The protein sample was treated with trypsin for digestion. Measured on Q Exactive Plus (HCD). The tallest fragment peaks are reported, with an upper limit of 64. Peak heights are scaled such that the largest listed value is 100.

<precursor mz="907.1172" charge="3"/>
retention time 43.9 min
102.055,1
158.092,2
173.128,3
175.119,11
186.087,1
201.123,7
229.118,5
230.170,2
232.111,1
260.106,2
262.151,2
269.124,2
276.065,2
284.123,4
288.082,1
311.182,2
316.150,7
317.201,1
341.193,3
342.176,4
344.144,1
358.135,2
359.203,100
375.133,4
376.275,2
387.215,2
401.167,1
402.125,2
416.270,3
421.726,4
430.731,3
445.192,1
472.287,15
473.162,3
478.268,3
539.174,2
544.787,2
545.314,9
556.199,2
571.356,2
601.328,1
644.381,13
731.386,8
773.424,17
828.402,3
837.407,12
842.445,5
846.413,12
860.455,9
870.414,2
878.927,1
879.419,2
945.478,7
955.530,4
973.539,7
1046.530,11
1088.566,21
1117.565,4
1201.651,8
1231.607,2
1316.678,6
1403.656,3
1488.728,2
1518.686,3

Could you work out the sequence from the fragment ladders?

The neutral mass calculated from the precursor m/z 907.1172 and charge 3+ is 2718.330 Da.

y ions: C-terminus first, starting mass water plus a proton (19.018):
y1 175.119: +156.101 = R
y2 262.151: +87.032 = S
y3 359.203: +97.052 = P
y4 472.287: +113.084 = L/I
y5 571.356: +99.069 = V
y6 731.386: +160.030 = C(+57.02)
y7 846.413: +115.027 = D
y8 945.478: +99.065 = V
y9 1046.530: +101.052 = T
y10 1117.565: +71.035 = A
y11 1231.607: +114.042 = N
y13 1403.656: +172.049 = a gap that fits D + G (order open)
y14 1518.686: +115.030 = D
MH+ minus the last y ion: 1200.65 = a gap of unknown composition

b series, read from the N-terminus, starting from a proton (1.007):
b1 317.201: +316.194 = S with the terminal +229.16
b2 416.270: +99.069 = V
b3 545.314: +129.044 = E
b4 644.381: +99.067 = V
b5 773.424: +129.043 = E
b6 860.455: +87.031 = S
b7 973.539: +113.084 = L/I
b8 1088.566: +115.027 = D
b9 1201.651: +113.085 = L/I
b10 1316.678: +115.027 = D
b12 1488.728: +172.050 = a gap that fits D + G (order open)

What the steps support is [TMT6plex]-SVEVESLDLD[172.050]NATVDC[Carbamidomethyl]VLPSR; they leave the rest open. L is written for L/I.

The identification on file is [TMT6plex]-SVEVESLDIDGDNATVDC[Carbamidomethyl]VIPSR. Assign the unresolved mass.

GD accounts for the 172.050 gap (calc. 172.048).
Peptide mass: 2718.322 Da (calculated).

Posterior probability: 99%
Marked peaks: 359.203 (y3) | 1088.566 (b8) | 773.424 (b5) | 472.287 (y4) | 644.381 (b4) | 846.413 (y7) | 1046.530 (y9) | 175.119 (y1) | 860.455 (b6) | 545.314 (b3) | 731.386 (y6) | 1201.651 (b9) | 316.150 (int VES) | 945.478 (y8) | 973.539 (b7) | 201.123 (int SL) | 1316.678 (b10) | 842.445 (b6-H2O) | 229.118 (int VE) | 342.176 (y3-NH3) | 955.530 (b7-H2O) | 375.133 (int VDC[Carbamidomethyl]) | 1117.565 (y10) | 341.193 (y3-H2O) | 416.270 (b2) | 173.128 (int SL-CO) | 1403.656 (y13) | 1518.686 (y14) | 828.402 (y7-H2O) | 1488.728 (b12) | 230.170 (cleaved tag) | 276.065 (int DC[Carbamidomethyl]) | 358.135 (int GDNA) | 262.151 (y2) | 1231.607 (y11) | 571.356 (y5) | 402.125 (int DGDN) | 260.106 (int C[Carbamidomethyl]V) | 158.092 (y1-NH3) | 186.087 (int NA) | 344.144 (int DID) | 288.082 (int DGD) | 232.111 (int C[Carbamidomethyl]V-CO) | 102.055 (E immonium) | 401.167 (int DIDG) | 445.192 (int EVES) | 317.201 (b1)